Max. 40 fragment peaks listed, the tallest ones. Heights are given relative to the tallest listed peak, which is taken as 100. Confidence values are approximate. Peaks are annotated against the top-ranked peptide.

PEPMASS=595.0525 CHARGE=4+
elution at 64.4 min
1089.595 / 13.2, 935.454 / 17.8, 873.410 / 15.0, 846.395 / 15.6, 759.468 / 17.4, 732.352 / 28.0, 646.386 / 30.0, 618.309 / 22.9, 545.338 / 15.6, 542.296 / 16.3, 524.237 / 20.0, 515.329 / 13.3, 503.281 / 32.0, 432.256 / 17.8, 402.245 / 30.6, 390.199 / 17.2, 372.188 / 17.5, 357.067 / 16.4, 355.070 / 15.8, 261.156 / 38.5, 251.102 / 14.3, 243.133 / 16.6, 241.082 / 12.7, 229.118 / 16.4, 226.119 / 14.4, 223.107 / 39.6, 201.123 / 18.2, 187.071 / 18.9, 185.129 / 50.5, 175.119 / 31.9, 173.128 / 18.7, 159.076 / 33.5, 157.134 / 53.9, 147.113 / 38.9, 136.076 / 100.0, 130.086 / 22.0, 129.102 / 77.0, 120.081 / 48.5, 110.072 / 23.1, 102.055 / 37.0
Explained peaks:
  147.113 y1 +K
  261.156 y2 +N
  390.199 y3 +E
  503.281 y4 +L
  618.309 y5 +D
  732.352 y6 +N
  846.395 y7 +N
  185.129 b2 +LA
  1089.595 b10
  129.102 y1-H2O
  130.086 y1-NH3
  372.188 y3-H2O
  157.134 a2
  159.076 internal AS
  201.123 internal LD-CO
  223.107 internal SY-CO
  229.118 internal LD
  243.133 internal LE
  251.102 internal SY
  102.055 imm(E)
  136.076 imm(Y)
Matches:
- LASYLDKVQALEEANNDLENK (very likely, 90%)
Elemental formula: C102H165N27O38 | Theoretical neutral mass: 2376.1809 Da | Error: +0.0 ppm | Cleavages seen: 9 of 20 | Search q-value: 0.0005 | Protein: Keratin, type I cytoskeletal 9 (KRT9, P35527) | Location: 164-184 | Precursor neutral mass: 2376.181 Da | Residues the ladder does not order: L1-A2, S3-A10, L11-A14

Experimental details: Organism: Homo sapiens. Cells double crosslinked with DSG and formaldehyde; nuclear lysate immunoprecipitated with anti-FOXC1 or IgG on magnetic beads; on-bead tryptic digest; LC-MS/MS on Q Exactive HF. Sample details: strain: Hs578t; material: cells (chromatin lysate); health: triple-negative breast cancer; medium: DMEM/F-12 with 10% FBS; treatment: IgG control pull-down; extract: RIME immunoprecipitation, on-bead tryptic digest. Peptides were generated by digestion with trypsin. Note that the data were acquired on Q Exactive HF with HCD fragmentation.